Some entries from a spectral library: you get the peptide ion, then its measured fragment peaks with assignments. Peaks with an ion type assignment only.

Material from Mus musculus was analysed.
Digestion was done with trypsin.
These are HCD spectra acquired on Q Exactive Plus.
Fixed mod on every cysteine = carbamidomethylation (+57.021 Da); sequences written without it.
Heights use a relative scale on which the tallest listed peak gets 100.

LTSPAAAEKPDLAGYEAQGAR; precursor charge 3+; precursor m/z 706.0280
157.097 9 (int(SP-28))
169.097 15 (int(PA))
175.119 14 (y1)
185.091 11 (int(SP))
187.144 18 (a2)
197.128 34 (b2-18)
215.139 13 (b2)
238.118 18 (int(SPA-18))
240.134 31 (int(PAA))
256.129 12 (int(SPA))
258.145 6 (int(EK))
284.159 16 (b3-18)
303.178 10 (y3)
311.170 11 (int(PAAA))
327.167 6 (int(SPAA))
431.235 7 (y4)
440.213 11 (int(PAAAE))
502.274 30 (y5)
568.309 8 (int(PAAAEK))
605.639 7 (y18^3)
605.973 9 (y18^3 13C)
631.315 28 (y6)
688.348 10 (y13^2)
688.850 11 (y13^2 13C)
788.394 9 (y15^2)
794.378 15 (y7)
823.917 18 (y16^2)
851.399 53 (y8)
859.429 22 (y17^2)
907.955 19 (y18^2)
922.437 26 (y9)
951.471 11 (y19^2)
951.973 16 (y19^2 13C)
1001.992 7 (y20^2)
1035.523 20 (y10)
1150.552 9 (y11)
1247.600 100 (y12)
1375.689 8 (y13)
ID confidence: 99%